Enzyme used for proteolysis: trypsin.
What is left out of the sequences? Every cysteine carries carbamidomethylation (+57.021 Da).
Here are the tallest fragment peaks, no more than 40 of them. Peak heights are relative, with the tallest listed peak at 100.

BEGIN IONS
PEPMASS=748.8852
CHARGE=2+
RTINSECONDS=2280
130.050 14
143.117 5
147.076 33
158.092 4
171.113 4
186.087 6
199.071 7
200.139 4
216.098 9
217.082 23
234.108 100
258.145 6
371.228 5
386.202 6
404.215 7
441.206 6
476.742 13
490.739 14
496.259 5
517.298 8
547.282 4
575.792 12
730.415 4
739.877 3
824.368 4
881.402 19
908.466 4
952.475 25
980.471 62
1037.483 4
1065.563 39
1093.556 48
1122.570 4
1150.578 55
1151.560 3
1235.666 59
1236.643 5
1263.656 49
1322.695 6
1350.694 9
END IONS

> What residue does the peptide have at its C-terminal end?
Glutamine, i.e. Q.

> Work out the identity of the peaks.
| m/z | ion |
|---|---|
| 234.108 | y(2) |
| 980.471 | b(10) |
| 1235.666 | a(13) |
| 1150.578 | b(12) |
| 1263.656 | b(13) |
| 1093.556 | b(11) |
| 1065.563 | a(11) |
| 147.076 | y(1) |
| 952.475 | a(10) |
| 217.082 | y(2)-NH3 |
| 881.402 | b(9) |
| 490.739 | b(10)^2 |
| 130.050 | y(1)-NH3 |
| 575.792 | b(12)^2 |
| 216.098 | y(2)-H2O |
| 1350.694 | b(14) |
| 517.298 | y(5) |
| 404.215 | y(4) |
| 258.145 | int GIS |
| 386.202 | y(4)-H2O |
| 441.206 | b(9)^2 |
| 1322.695 | a(14) |
| 186.087 | b(2) |
| 496.259 | b(5) |
| 371.228 | int IGIS |
| 143.117 | int IG-CO |
| 1236.643 | y(12)-H2O |
| 158.092 | a(2) |
| 547.282 | b(11)^2 |
| 171.113 | int IG |
| 739.877 | p-H2O^2 |

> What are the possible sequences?
NAGPRPACGVIGISQ (0.99)